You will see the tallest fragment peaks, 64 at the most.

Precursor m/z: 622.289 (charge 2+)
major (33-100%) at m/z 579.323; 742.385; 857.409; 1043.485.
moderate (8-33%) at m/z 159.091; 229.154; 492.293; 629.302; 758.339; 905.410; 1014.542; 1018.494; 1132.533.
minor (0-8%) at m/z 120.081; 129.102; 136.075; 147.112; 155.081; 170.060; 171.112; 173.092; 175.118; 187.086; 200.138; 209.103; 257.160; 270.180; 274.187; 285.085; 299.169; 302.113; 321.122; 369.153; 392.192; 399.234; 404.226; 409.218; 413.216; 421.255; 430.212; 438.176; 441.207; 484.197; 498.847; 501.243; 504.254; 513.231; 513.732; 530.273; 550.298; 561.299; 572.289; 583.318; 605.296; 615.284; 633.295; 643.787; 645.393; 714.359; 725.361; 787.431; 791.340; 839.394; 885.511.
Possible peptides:
1. EAWDYSAFVR | 0.99
Modified residues: none; Chemical formula: C58H78N14O17; Calculated monoisotopic mass: 1242.5669 Da; Backbone bonds with an ion: 8 of 9; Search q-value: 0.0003; Protein match: ENTH domain-containing protein (PPAR00522_LOCUS11128, A0A7S0UXI3); Measured neutral mass: 1242.563 Da
Fragment matches: 175.118 (y1) | 274.187 (y2) | 421.255 (y3) | 492.293 (y4) | 579.323 (y5) | 742.385 (y6) | 857.409 (y7) | 1043.485 (y8) | 257.160 (y2-NH3) | 404.226 (y3-NH3) | 725.361 (y6-NH3) | 839.394 (y7-H2O) | 513.732 (y8-NH3^2) | 369.153 (b3-H2O) | 173.092 (a2) | 302.113 (WD internal) | 120.081 (immonium F) | 136.075 (immonium Y) | 159.091 (immonium W)

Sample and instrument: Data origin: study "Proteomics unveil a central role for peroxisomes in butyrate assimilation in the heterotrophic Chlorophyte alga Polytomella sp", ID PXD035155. Sample: Polytomella sp. SAG 198.80. The peptides result from digestion with trypsin. Analysis was carried out on Q Exactive HF.